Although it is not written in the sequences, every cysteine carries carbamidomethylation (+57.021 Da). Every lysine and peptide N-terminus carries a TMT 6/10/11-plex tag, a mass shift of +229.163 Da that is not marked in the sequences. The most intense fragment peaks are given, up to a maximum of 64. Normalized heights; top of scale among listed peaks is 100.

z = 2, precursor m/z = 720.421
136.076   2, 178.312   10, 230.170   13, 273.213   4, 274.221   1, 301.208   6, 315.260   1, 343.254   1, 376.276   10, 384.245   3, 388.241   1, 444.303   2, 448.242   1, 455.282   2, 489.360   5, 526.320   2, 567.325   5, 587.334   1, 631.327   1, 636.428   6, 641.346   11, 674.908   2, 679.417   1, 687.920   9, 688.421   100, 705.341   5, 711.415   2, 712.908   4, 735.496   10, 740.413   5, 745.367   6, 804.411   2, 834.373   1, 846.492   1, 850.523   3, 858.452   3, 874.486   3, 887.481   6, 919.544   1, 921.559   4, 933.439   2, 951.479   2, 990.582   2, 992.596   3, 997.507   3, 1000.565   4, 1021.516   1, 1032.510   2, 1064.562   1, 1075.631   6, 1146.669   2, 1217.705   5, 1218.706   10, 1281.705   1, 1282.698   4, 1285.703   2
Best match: AM[+15.9949]AADVFIK
Reliability: 0.99
PTMs: oxidation on M2; Calculated mass: 1438.8260 Da; Explained intensity: 70%; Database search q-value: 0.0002; Residues the ladder does not order: none
Ion assignments:
688.421  prec-CH4SO^2+
230.170  intact tag
641.346  b5-CH4SO
376.276  y1
735.496  y4
887.481  b7-CH4SO
1075.631  y8-CH4SO
301.208  b1
636.428  y3
740.413  b6-CH4SO
705.341  b5
489.360  y2
921.559  y6
273.213  a1
1000.565  b8-CH4SO
992.596  y7
850.523  y5
384.245  b2-CH4SO
951.479  b7
455.282  b3-CH4SO
804.411  b6
526.320  b4-CH4SO
711.415  prec-H2O^2+
1064.562  b8
448.242  b2

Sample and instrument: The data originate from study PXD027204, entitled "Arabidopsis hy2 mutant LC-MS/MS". The origin of the sample is Arabidopsis thaliana. Sample conditions: strain: Col-4; material: seedlings; genotype: wild type; medium: half-strength Murashige and Skoog, 1% sucrose, agar; fraction: 5. Digestion of the proteins employed trypsin. MS2 spectra: HCD, acquired on Orbitrap Fusion Lumos.